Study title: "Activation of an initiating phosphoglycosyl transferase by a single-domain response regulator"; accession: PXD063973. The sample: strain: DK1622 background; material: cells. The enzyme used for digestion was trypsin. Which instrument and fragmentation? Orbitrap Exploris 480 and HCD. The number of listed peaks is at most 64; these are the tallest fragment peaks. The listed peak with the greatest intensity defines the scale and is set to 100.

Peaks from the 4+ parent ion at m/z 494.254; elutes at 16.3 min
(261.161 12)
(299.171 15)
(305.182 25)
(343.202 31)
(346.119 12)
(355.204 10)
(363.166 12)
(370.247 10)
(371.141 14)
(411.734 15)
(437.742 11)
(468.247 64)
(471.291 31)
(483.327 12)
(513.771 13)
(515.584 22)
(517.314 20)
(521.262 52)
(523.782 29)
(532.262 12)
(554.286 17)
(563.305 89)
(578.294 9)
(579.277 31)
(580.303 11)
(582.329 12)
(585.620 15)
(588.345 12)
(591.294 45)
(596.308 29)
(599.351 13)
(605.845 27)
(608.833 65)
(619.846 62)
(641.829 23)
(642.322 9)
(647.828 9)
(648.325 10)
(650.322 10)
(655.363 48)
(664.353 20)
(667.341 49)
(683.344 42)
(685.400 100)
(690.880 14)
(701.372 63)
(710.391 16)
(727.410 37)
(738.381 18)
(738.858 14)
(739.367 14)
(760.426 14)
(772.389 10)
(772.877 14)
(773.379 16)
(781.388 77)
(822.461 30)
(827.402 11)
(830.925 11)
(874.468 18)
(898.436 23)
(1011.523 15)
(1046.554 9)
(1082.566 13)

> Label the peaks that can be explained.
517.314 (y5) | 588.345 (y6) | 685.400 (y7) | 343.202 (y7^2) | 822.461 (y8) | 411.734 (y8^2) | 1046.554 (y10) | 523.782 (y10^2) | 608.833 (y12^2) | 701.372 (y14^2) | 781.388 (y15^2) | 521.262 (y15^3) | 830.925 (y16^2) | 554.286 (y16^3) | 772.877 (b15^2) | 515.584 (b15^3) | 664.353 (y13-NH3^2) | 772.389 (y15-H2O^2) | 299.171 (int(QGI)) | 346.119 (int(C[+57.0215]GQ)) | 773.379 (b15^2 iso1)

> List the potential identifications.
AIEVC[+57.0215]GQGISHHPASVVGR [0.99]
Likely interfering peptide: VKAAIQAGRDDLAAQYASK, charge 4, m/z 494.77; its peaks: 305.182 (y3) | 370.247 (b4) | 468.247 (y4) | 483.327 (b5) | 596.308 (y5) | 667.341 (y6) | 738.381 (y7)